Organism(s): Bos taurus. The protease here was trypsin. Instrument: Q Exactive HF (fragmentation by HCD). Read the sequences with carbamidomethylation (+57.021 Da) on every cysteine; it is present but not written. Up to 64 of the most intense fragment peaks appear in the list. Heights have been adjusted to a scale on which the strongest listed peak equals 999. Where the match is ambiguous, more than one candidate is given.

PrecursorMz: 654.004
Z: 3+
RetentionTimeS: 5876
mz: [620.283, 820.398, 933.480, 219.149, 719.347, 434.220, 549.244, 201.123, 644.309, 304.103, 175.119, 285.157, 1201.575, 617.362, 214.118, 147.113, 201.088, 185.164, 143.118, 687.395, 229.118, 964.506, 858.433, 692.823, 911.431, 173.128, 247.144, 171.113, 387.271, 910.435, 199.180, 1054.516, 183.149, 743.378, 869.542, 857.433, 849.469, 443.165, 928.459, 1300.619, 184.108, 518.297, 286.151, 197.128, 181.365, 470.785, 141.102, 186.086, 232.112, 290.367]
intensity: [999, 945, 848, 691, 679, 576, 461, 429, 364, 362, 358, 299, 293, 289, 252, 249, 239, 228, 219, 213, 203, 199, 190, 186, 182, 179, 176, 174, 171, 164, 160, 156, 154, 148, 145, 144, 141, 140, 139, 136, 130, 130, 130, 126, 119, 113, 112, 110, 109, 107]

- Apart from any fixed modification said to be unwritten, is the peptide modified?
  No, there is none to report.

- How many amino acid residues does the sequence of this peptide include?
  18 residues long.

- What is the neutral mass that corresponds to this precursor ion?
  In daltons, 1958.990, from (m/z − 1.00728) × 3.

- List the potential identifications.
  QMAEIAVNAVLTVADMQR (prob. 99%)

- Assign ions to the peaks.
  {"143.118": "int. AV-28", "171.113": "int. AV", "173.128": "int. TV-28", "175.119": "y1", "201.088": "int. AE", "201.123": "int. TV", "214.118": "int. VN", "232.112": "a2", "285.157": "int. AVN", "286.151": "y2-17", "434.220": "y3", "443.165": "b4-17", "549.244": "y4", "620.283": "y5", "644.309": "b6", "719.347": "y6", "743.378": "b7", "820.398": "y7", "911.431": "b9-17", "928.459": "b9", "933.480": "y8"}

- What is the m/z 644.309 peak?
  The ion at m/z 644.309 is b6, corresponding to the first 6 residues (QMAEIA), charge 1+.